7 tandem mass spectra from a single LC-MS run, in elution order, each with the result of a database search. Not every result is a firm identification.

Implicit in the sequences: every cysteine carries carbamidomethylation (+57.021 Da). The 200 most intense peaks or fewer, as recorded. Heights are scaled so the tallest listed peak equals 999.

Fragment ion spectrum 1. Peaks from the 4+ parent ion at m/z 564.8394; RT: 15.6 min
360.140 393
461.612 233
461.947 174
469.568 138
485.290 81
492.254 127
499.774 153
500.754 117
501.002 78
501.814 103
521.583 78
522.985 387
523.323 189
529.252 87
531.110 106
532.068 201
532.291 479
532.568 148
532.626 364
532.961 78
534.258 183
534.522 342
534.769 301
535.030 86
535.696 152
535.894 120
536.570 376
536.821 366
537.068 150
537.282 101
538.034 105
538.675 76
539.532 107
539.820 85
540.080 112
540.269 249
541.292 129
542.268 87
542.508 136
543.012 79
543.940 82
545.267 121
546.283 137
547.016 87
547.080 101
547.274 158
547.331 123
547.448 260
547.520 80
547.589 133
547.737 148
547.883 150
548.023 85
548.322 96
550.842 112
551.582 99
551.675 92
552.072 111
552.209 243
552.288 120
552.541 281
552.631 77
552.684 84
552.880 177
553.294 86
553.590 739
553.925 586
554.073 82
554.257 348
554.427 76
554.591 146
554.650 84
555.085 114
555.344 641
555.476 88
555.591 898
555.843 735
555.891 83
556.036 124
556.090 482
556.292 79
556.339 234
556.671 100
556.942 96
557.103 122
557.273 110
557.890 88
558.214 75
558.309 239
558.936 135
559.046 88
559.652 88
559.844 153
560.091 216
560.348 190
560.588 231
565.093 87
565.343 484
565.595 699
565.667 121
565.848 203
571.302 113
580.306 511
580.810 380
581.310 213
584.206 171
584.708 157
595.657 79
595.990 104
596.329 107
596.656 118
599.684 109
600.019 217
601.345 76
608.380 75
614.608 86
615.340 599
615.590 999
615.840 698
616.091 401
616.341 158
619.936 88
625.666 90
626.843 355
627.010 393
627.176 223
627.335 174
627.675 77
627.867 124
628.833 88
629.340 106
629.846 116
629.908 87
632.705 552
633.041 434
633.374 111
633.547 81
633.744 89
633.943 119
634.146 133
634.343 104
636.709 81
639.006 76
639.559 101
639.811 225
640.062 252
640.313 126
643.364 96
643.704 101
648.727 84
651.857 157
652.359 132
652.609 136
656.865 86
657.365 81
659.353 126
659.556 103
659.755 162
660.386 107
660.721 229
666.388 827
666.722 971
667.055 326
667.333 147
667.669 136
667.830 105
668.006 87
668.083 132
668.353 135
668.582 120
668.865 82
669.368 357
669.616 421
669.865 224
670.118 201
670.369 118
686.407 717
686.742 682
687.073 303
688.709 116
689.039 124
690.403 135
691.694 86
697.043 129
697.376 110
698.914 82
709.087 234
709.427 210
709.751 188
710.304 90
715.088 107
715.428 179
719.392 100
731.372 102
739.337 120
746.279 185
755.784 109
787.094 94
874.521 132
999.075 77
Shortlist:
#1 AKNKERAAEKKKAITEVTKL, 0.90
Marked peaks: 690.403: y6, 874.521: y8, 501.814: y9^2+, 629.908: y11^2+, 686.407: y18^3+, 547.080: y19^4+, 499.774: b9^2+, 627.867: b11^2+, 461.612: b12^3+, 485.290: b13^3+, 522.985: b14^3+, 599.684: b16^3+, 632.705: b17^3+, 999.075: b18^2+, 666.388: b18^3+, 709.087: b19^3+, 560.588: precursor-NH3^4+, 461.947: b12^3+ 13C, 523.323: b14^3+ 13C, 547.331: y19^4+ 13C, 600.019: b16^3+ 13C, 633.041: b17^3+ 13C, 633.374: b17^3+ 13C2, 666.722: b18^3+ 13C, 667.055: b18^3+ 13C2, 686.742: y18^3+ 13C, 687.073: y18^3+ 13C2, 709.427: b19^3+ 13C

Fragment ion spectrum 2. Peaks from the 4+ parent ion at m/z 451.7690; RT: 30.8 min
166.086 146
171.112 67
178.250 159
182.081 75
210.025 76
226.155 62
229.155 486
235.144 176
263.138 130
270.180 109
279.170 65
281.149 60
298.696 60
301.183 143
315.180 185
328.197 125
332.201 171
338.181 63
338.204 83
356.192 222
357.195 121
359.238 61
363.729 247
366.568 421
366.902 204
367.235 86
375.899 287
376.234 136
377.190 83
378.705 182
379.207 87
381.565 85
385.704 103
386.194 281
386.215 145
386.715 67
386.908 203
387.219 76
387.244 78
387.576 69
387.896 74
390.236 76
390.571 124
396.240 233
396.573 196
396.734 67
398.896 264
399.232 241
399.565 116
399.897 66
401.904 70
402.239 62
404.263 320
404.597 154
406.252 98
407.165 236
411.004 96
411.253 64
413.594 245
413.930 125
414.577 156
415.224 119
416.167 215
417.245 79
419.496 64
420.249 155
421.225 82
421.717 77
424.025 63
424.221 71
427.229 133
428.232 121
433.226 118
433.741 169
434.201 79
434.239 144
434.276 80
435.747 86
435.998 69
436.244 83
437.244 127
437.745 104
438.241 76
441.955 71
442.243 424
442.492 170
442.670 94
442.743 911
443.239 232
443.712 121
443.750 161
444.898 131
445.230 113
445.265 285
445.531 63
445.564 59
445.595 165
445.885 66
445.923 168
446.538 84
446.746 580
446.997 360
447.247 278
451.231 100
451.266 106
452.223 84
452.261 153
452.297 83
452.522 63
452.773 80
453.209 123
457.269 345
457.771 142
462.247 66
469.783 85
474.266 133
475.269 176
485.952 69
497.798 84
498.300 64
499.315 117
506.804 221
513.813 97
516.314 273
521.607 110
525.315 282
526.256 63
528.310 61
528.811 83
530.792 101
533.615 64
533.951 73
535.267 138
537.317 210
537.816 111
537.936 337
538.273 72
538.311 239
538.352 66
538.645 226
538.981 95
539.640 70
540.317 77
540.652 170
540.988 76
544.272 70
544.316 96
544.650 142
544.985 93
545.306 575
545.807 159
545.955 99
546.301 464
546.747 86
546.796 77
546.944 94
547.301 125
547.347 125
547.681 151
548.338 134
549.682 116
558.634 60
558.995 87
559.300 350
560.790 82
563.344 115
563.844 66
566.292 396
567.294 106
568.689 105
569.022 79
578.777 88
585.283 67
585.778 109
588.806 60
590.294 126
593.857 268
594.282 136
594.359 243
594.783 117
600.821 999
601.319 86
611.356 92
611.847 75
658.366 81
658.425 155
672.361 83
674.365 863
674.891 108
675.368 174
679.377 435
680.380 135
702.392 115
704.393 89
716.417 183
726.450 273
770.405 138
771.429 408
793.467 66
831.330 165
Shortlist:
#1 RRINSGTKVILLDRY, 0.90
Marked peaks: 182.081: y1, 338.181: y2, 566.292: y4, 679.377: y5, 396.734: y6^2+, 457.269: b8^2+, 506.804: b9^2+, 338.204: b9^3+, 563.344: b10^2+, 375.899: b10^3+, 413.594: b11^3+, 497.798: b9-H2O^2+, 376.234: b10^3+ 13C, 413.930: b11^3+ 13C, 457.771: b8^2+ 13C, 498.300: b9-H2O^2+ 13C, 563.844: b10^2+ 13C, 567.294: y4 13C, 680.380: y5 13C

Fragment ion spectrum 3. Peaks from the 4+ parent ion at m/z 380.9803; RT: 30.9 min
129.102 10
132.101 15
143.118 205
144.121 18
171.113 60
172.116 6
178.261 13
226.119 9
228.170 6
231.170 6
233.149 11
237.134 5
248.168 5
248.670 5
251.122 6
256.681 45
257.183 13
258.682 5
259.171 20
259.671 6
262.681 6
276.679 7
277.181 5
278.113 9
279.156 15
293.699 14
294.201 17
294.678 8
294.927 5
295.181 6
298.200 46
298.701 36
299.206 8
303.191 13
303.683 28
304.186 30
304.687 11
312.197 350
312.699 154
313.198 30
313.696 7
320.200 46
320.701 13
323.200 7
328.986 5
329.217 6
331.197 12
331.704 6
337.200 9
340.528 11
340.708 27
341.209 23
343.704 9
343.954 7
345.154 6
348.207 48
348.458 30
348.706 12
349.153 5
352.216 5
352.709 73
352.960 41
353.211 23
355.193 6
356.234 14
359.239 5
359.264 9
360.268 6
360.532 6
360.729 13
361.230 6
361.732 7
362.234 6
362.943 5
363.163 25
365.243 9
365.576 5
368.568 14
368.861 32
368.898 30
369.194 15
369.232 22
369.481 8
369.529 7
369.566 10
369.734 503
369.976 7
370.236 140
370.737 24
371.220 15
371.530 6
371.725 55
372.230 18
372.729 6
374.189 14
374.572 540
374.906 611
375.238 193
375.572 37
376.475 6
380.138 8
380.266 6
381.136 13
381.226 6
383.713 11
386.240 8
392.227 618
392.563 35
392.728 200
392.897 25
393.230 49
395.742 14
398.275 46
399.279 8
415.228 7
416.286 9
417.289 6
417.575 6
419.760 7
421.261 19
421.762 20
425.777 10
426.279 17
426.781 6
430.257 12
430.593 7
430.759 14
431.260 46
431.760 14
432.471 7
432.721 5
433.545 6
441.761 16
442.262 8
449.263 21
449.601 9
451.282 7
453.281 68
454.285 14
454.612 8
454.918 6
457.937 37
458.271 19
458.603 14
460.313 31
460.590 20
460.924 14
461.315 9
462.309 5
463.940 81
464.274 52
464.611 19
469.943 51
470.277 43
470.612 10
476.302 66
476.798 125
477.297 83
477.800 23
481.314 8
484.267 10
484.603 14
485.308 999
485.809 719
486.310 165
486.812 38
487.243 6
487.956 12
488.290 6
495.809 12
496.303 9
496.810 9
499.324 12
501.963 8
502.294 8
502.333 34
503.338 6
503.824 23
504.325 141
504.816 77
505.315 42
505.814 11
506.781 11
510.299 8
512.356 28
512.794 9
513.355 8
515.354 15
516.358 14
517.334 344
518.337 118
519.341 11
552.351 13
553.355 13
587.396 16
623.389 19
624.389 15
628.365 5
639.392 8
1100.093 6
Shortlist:
#1 RLLREDVHRITL, 0.90
Marked peaks: 132.101: y1, 233.149: y2, 502.333: y4, 639.392: y5, 320.200: y5^2+, 369.734: y6^2+, 392.227: b6^2+, 441.761: b7^2+, 340.528: b8^3+, 430.257: b10^3+, 463.940: b11^3+, 485.308: y4-NH3, 360.729: y6-H2O^2+, 383.713: b6-NH3^2+, 376.475: precursor-H2O^4+, 320.701: y5^2+ 13C, 361.230: y6-H2O^2+ 13C, 370.236: y6^2+ 13C, 370.737: y6^2+ 13C2, 392.728: b6^2+ 13C, 393.230: b6^2+ 13C2, 430.593: b10^3+ 13C, 442.262: b7^2+ 13C, 464.274: b11^3+ 13C, 464.611: b11^3+ 13C2, 486.310: y4-NH3 13C, 503.338: y4 13C

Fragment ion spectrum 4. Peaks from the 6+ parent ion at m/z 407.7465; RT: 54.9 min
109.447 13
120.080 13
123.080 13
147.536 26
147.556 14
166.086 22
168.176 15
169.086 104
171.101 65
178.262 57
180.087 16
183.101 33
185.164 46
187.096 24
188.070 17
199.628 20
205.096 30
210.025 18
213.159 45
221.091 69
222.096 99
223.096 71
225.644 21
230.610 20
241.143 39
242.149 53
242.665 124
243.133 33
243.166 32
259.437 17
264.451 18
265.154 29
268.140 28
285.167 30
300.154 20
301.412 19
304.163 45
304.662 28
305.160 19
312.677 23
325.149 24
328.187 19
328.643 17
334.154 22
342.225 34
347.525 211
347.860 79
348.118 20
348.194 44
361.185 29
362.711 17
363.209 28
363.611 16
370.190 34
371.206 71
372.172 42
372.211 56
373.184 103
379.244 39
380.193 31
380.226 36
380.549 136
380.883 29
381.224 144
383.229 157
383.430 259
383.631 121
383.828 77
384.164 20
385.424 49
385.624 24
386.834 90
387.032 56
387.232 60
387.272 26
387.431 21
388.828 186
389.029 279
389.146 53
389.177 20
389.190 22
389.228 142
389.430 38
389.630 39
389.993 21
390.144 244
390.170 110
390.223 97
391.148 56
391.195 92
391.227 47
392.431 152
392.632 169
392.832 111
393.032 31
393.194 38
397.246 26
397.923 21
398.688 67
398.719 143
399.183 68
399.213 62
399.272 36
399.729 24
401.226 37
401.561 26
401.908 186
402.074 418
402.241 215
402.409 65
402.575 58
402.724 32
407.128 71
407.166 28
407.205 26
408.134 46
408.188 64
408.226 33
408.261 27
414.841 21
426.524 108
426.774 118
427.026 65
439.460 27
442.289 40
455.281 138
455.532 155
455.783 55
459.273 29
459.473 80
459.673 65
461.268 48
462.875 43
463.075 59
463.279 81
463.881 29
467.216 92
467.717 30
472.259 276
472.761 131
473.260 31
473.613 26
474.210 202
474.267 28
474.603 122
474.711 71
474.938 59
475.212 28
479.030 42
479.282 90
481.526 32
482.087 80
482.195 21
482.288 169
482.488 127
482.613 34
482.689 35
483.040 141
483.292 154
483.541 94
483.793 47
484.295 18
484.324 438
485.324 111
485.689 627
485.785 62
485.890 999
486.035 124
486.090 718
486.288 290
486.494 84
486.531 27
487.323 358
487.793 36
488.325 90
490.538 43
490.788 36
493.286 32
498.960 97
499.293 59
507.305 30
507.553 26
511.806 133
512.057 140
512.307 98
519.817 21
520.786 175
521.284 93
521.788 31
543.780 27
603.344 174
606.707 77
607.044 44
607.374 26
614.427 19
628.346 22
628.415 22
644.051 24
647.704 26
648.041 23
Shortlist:
#1 QRLPEDLQPRLRDKLVPRVL, 0.60
Marked peaks: 387.272: y3, 484.324: y4, 242.665: y4^2+, 606.707: y15^3+, 285.167: b2, 199.628: b3^2+, 312.677: b5^2+, 370.190: b6^2+, 213.159: y2-H2O, 268.140: b2-NH3, 381.224: b3-NH3, 304.163: b5-NH3^2+, 361.185: b6-H2O^2+, 243.166: y4^2+ 13C, 304.662: b5-NH3^2+ 13C, 485.324: y4 13C, 607.044: y15^3+ 13C, 607.374: y15^3+ 13C2

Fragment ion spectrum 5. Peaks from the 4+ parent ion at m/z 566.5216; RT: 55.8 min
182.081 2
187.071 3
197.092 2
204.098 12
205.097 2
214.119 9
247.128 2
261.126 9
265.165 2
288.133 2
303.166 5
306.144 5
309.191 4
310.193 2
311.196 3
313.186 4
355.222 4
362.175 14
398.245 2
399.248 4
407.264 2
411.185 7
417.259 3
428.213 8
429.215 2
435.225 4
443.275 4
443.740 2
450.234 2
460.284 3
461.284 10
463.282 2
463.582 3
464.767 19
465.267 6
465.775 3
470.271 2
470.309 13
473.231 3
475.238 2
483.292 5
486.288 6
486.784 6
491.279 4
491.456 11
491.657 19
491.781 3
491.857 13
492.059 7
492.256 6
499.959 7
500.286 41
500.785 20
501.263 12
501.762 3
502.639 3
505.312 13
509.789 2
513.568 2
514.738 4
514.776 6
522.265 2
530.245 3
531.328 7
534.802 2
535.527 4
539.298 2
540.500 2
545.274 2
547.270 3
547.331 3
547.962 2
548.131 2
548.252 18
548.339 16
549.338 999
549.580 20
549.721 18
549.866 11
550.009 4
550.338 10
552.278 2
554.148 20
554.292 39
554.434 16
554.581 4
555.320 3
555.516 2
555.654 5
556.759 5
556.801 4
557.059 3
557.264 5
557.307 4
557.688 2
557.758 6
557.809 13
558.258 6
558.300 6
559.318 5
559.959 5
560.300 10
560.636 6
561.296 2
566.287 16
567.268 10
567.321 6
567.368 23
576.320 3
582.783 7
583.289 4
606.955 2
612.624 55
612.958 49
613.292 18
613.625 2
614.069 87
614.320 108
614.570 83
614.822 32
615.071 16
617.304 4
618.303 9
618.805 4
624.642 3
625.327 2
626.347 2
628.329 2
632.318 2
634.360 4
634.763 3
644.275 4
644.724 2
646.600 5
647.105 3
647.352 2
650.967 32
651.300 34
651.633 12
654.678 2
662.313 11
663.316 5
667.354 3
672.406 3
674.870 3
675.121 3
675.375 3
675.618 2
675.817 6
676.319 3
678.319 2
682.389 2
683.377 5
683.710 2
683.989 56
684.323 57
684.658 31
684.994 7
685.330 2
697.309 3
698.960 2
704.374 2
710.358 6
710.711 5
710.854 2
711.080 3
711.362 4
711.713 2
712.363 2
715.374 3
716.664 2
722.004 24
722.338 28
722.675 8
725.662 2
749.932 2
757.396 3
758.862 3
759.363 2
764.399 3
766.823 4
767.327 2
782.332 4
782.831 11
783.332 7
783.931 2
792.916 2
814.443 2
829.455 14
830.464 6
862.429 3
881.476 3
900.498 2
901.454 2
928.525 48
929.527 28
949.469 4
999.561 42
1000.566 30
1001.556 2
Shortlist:
#1 VNVDPEKMDAAIRENDGKDF, 0.60
Marked peaks: 547.270: y9^2+, 582.783: y10^2+, 618.303: y11^2+, 675.817: y12^2+, 612.624: y16^3+, 650.967: y17^3+, 683.989: y18^3+, 722.004: y19^3+, 214.119: b2, 313.186: b3, 428.213: b4, 514.738: b9^2+, 197.092: b2-NH3, 411.185: b4-NH3, 764.399: b7-H2O, 429.215: b4 13C, 583.289: y10^2+ 13C, 612.958: y16^3+ 13C, 613.292: y16^3+ 13C2, 613.625: y16^3+ 13C3, 618.805: y11^2+ 13C, 651.300: y17^3+ 13C, 651.633: y17^3+ 13C2, 676.319: y12^2+ 13C, 684.323: y18^3+ 13C, 684.658: y18^3+ 13C2, 684.994: y18^3+ 13C3, 722.338: y19^3+ 13C, 722.675: y19^3+ 13C2

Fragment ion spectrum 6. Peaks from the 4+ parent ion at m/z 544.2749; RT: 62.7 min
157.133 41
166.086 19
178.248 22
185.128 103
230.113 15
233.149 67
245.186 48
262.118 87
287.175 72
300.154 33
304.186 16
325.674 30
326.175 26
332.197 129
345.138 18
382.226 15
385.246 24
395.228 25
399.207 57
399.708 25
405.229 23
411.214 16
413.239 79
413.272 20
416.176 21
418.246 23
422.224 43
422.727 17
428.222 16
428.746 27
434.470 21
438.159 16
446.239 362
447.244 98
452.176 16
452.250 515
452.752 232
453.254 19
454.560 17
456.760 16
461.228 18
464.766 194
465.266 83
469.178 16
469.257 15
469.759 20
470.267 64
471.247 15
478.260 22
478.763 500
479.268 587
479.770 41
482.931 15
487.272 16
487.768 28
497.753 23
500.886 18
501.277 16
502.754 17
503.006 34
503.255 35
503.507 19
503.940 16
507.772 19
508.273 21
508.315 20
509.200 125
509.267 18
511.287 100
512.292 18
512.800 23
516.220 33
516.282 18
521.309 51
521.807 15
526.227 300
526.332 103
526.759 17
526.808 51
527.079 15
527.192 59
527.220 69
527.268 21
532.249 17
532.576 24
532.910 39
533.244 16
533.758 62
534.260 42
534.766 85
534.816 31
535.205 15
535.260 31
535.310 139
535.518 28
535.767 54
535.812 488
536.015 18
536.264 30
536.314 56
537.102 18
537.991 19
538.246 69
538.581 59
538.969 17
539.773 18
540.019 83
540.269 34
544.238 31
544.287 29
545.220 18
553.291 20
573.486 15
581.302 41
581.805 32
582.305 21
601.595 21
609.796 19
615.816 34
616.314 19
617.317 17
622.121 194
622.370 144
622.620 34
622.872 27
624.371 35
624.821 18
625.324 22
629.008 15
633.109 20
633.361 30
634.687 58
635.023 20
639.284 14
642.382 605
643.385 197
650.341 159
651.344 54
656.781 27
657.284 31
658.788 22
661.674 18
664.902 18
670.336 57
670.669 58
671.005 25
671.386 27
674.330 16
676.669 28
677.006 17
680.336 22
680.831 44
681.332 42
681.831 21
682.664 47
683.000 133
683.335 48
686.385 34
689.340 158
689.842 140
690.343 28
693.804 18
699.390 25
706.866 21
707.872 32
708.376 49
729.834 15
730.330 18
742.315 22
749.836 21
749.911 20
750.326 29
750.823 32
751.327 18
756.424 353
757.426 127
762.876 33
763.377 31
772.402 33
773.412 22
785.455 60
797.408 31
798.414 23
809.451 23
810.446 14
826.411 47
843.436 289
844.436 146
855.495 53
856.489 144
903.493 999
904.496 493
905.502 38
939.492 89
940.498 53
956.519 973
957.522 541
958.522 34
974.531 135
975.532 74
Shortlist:
#1 KGERIASSGAGFSEFPHLHF, 0.90
Marked peaks: 166.086: y1, 553.291: y4, 650.341: y5, 325.674: y5^2+, 797.408: y6, 399.207: y6^2+, 682.664: y19^3+, 507.772: b11^2+, 581.302: b12^2+, 624.821: b13^2+, 689.340: b14^2+, 762.876: b15^2+, 670.336: b19^3+, 939.492: b10-H2O, 615.816: b13-H2O^2+, 680.336: b14-H2O^2+, 680.831: b14-NH3^2+, 539.773: precursor-H2O^4+, 540.019: precursor-NH3^4+, 326.175: y5^2+ 13C, 399.708: y6^2+ 13C, 508.273: b11^2+ 13C, 540.269: precursor-NH3^4+ 13C, 581.805: b12^2+ 13C, 582.305: b12^2+ 13C2, 616.314: b13-H2O^2+ 13C, 625.324: b13^2+ 13C, 651.344: y5 13C, 670.669: b19^3+ 13C, 671.005: b19^3+ 13C2, 681.332: b14-NH3^2+ 13C, 681.831: b14-NH3^2+ 13C2, 689.842: b14^2+ 13C, 690.343: b14^2+ 13C2, 763.377: b15^2+ 13C, 798.414: y6 13C, 940.498: b10-H2O 13C

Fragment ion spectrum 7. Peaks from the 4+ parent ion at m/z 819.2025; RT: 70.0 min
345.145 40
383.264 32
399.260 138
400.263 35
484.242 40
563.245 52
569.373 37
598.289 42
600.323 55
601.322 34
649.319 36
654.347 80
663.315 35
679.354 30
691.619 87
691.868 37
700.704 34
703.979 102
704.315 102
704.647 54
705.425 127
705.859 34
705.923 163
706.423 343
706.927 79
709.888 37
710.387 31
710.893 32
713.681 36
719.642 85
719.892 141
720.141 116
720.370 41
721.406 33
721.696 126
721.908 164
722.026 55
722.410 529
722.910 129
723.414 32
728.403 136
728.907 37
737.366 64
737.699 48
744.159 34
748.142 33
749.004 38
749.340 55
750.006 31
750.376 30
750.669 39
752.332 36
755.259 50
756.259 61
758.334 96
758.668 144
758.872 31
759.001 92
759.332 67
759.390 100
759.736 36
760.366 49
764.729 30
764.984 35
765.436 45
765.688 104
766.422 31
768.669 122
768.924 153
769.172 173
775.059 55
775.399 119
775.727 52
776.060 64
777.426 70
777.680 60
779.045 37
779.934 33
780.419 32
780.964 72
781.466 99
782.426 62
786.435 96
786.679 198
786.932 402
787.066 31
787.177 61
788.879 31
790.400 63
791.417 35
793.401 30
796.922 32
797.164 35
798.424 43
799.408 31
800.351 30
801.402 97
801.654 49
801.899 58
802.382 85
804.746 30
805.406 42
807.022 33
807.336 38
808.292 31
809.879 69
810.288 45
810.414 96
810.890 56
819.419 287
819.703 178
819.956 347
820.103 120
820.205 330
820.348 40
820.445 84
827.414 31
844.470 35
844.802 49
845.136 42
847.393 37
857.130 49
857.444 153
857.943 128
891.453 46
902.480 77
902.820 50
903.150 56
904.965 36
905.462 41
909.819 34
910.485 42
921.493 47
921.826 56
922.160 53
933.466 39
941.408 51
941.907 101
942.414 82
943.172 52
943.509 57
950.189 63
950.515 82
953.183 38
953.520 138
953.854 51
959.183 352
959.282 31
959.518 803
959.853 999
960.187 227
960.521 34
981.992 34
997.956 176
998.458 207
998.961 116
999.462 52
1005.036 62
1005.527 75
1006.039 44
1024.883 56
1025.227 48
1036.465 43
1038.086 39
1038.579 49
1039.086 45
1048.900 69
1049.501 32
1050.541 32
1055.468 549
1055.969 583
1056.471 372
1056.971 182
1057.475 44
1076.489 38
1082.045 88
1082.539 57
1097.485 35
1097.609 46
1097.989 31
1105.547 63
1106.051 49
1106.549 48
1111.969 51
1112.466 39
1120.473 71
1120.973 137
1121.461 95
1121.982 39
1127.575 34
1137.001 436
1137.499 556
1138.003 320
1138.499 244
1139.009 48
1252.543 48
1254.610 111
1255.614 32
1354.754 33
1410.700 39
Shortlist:
#1 TDRIKEAQEKTGLQDGVRTGTGLLHGIPVAL, 0.60
Marked peaks: 399.260: y4, 569.373: y6, 706.423: y7, 780.964: y16^2+, 1038.086: y21^2+, 844.470: y25^3+, 600.323: b10^2+, 679.354: b12^2+, 857.444: b15^2+, 902.480: b25^3+, 921.493: b26^3+, 959.183: b27^3+, 791.417: b14-NH3^2+, 1005.036: b18-NH3^2+, 400.263: y4 13C, 781.466: y16^2+ 13C, 844.802: y25^3+ 13C, 845.136: y25^3+ 13C2, 857.943: b15^2+ 13C, 902.820: b25^3+ 13C, 903.150: b25^3+ 13C2, 921.826: b26^3+ 13C, 922.160: b26^3+ 13C2, 959.518: b27^3+ 13C, 959.853: b27^3+ 13C2, 960.187: b27^3+ 13C3, 1038.579: y21^2+ 13C, 1039.086: y21^2+ 13C2

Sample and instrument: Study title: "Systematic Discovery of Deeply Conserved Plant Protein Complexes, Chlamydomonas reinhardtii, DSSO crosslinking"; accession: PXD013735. Sample organism: Chlamydomonas reinhardtii. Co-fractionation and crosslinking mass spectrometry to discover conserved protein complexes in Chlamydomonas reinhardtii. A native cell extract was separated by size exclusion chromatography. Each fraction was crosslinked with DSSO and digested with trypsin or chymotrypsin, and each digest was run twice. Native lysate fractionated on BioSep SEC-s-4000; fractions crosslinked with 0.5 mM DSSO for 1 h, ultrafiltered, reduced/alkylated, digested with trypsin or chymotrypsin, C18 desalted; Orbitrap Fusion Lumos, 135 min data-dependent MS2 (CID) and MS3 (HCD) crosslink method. Recorded for this sample: run type: fraction series; strain: UTEX 90; material: whole-cell native extract; treatment: DSSO crosslinking (0.5 mM, 1 hour); extract: size exclusion chromatography fraction of native extract; fraction: SEC fraction 15. The proteins underwent chymotrypsin digestion. Which instrument and fragmentation? Orbitrap Fusion Lumos and CID.